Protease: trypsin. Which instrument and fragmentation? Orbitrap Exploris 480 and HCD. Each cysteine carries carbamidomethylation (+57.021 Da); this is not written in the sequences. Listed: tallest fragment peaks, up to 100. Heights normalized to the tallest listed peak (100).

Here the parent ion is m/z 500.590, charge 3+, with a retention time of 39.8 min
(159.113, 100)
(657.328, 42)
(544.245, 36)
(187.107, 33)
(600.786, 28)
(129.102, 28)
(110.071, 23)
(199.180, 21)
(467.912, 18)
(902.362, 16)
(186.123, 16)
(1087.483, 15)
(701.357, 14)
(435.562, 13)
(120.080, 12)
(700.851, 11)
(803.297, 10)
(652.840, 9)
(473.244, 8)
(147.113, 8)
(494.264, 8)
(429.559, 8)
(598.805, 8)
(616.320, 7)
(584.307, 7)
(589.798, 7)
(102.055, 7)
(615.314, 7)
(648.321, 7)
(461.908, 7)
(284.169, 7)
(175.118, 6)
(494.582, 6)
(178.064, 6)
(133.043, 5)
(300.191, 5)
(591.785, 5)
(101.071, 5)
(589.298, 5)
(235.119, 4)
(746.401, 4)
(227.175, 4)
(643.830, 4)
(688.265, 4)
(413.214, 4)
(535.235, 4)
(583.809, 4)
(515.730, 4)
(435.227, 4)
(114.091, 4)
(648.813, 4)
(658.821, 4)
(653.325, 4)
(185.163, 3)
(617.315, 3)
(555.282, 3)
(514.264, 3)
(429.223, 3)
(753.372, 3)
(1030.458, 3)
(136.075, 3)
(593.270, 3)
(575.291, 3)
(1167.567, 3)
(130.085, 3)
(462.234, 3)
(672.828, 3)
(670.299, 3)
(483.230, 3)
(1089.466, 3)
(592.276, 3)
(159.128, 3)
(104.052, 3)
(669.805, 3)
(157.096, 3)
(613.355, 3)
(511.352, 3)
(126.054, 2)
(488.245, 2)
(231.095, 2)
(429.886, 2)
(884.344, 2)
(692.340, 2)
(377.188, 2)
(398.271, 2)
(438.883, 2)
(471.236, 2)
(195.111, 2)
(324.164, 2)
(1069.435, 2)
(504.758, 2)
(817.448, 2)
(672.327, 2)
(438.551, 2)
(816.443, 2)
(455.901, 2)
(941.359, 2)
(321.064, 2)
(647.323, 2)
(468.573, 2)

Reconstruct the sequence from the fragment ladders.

For precursor m/z 500.590 and charge 3+: neutral mass 1498.748 Da.

y ions read from the C-terminal end; the starting point is water plus a proton (19.018):
y1 147.113: +128.095 = K
y2 284.169: +137.056 = H
y3 413.214: +129.045 = E
y5 688.265: +275.051 = maybe C(+57.02) + D; order not shown
y6 803.297: +115.032 = D
y7 902.362: +99.065 = V
y8 1030.458: +128.096 = K
y9 1087.483: +57.025 = G
From the final y ion to the full peptide (MH+): 412.27 = a gap of unknown composition

b ions in order from the N-terminus, measured from a proton (1.007):
b2 187.107: +186.100 = maybe S + V; order not shown
b3 300.191: +113.084 = L/I

From b 300.191, y 1087.483 and the neutral mass: 113.09 = L/I

Together the steps give [gap 186.100]LLGKVD[gap 275.051]EHK, with each open stretch written as its mass. Each L may be isoleucine.

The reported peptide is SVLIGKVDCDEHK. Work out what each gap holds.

Gap 186.100 -> SV (186.100)
Gap 275.051 -> C[Carbamidomethyl]D (275.058)
The peptide's calculated mass is 1498.745 Da.

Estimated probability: 99%
What each peak is:
E immonium: 102.06
H immonium: 110.07
y1-H2O: 129.10
y1-NH3: 130.09
C(cam) immonium: 133.04
y1: 147.11
a2: 159.11
internal GK: 186.12
b2: 187.11
internal LI-CO: 199.18
internal LI: 227.18
y2: 284.17
b3: 300.19
y3: 413.21
y11(3+): 438.55
y11(3+)+i: 438.88
precursor-H2O(3+): 494.58
y8(2+): 515.73
y9-H2O(2+): 535.24
y9(2+): 544.25
y10-H2O(2+): 591.79
y10-NH3(2+): 592.28
y10(2+): 600.79
y11-H2O(2+): 648.32
y11-NH3(2+): 648.81
y11(2+): 657.33
y5: 688.27
y6: 803.30
y7: 902.36
y8: 1030.46
y9: 1087.48